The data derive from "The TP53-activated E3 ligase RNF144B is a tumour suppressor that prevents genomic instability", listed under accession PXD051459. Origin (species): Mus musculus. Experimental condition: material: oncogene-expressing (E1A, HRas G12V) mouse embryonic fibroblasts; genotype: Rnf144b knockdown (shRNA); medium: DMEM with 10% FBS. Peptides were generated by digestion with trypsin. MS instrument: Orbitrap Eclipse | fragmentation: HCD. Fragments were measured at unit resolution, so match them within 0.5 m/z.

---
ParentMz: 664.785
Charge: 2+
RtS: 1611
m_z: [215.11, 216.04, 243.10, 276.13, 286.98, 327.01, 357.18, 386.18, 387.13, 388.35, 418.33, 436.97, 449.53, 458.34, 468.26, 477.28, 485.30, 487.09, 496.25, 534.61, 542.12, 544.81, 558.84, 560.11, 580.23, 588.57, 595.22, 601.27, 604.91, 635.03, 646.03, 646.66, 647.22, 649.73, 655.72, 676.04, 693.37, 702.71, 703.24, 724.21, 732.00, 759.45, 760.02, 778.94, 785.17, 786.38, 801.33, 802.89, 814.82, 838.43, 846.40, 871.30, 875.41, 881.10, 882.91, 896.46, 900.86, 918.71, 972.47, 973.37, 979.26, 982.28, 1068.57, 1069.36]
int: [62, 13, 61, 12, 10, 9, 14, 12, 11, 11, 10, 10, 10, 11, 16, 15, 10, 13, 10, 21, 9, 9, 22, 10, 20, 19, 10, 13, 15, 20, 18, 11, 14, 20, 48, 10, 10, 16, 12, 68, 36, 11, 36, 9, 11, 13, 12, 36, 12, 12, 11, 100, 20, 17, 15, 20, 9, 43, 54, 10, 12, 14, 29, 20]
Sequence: LENTFC[Carbamidomethyl]C[Carbamidomethyl]QEK
Confidence in the match: 95%
Mods: carbamidomethylation on C6 and carbamidomethylation on C7
Bond coverage: 5 of 9
Protein's organism: Mus musculus
Precursor neutral mass: 1327.555 Da
Order taken from the database: L1-E2, C6-Q8, E9-K10
Fragment ions:
276.13: y2
724.21: y5
871.30: y6
972.47: y7
243.10: b2
357.18: b3
458.34: b4
386.18: y3-H2O
215.11: a2
655.72: p-H2O(2+)
973.37: y7+i